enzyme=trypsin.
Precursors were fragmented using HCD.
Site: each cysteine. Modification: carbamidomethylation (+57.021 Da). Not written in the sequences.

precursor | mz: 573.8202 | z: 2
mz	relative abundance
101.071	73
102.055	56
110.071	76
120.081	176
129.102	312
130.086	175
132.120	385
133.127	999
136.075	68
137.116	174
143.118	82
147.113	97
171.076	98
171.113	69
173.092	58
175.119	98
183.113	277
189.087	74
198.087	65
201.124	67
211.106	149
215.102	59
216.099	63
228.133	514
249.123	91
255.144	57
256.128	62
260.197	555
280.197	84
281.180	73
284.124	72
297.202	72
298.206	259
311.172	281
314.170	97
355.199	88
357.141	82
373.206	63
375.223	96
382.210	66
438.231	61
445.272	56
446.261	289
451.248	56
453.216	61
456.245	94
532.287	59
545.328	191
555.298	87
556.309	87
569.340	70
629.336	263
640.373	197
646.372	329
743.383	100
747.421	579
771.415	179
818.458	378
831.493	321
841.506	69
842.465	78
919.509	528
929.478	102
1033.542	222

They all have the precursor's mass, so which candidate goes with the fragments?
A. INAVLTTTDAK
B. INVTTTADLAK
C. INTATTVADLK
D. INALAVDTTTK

Selected: C, INTATTVADLK. Match counts for b and y ions: 5 for A, 6 for B, 11 for C and 4 for D.

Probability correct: 0.99
Identified fragments:
y1+	147.113
y2+	260.197
y3+	375.223
y4+	446.261
y5+	545.328
y6+	646.372
y7+	747.421
y8+	818.458
y9+	919.509
y10+	1033.542
b2+	228.133
y1-H2O+	129.102
y1-NH3+	130.086
y9-H2O++	451.248
b2-NH3+	211.106
b3-H2O+	311.172
b4-H2O+	382.210
internal VA-CO	143.118
internal VA	171.113
internal TA	173.092
internal TV-H2O	183.113
internal NT-H2O	198.087
internal TV	201.124
internal NT	216.099
internal ATTV	373.206